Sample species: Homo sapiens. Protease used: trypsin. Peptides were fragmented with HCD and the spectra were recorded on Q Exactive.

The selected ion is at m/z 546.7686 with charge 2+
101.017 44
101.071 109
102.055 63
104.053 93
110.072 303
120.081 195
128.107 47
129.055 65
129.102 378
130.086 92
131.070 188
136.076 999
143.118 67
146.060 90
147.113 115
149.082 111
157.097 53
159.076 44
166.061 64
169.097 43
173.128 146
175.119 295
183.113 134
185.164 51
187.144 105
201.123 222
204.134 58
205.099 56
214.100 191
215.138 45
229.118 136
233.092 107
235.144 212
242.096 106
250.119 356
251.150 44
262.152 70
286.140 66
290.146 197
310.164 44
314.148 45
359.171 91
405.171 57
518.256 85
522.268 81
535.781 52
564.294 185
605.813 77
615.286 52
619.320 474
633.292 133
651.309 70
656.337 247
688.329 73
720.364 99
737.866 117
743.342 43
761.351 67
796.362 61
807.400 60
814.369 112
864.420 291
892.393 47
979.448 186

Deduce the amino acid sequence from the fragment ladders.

The neutral mass calculated from the precursor m/z 546.7686 and charge 2+ is 1091.523 Da.

y series read C-terminus first; origin at water plus a proton (19.018):
y1 175.119: +156.101 = R
y(n) 522.268: +347.149 = an unresolved gap
y(n) 619.320: +97.052 = P
y(n) 720.364: +101.044 = T
y(n) 807.400: +87.036 = S
y(n) 864.420: +57.020 = G
y(n) 979.448: +115.028 = D
Last y -> MH+ (whole peptide): 113.08 = L/I

b fragments, read from the N-terminus, starting with one proton (1.007):
b2 229.118: +228.111 = a gap (could be D + L/I, or E + V, or M + P, in either order)
b3 286.140: +57.022 = G

Combined: LDGSTP(347.149 Da)R. These steps give only the mass of each gap. Any L could be I.

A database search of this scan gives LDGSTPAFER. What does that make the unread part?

347.149 Da is AFE, whose residues add up to 347.148.
The peptide's calculated mass is 1091.525 Da.

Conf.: 0.99
Ion assignments: 102.055 (Imm-E); 120.081 (Imm-F); 175.119 (y1); 201.123 (a2); 229.118 (b2); 286.140 (b3); 310.164 (y5++); 522.268 (y4); 619.320 (y5); 720.364 (y6); 807.400 (y7); 864.420 (y8); 979.448 (y9)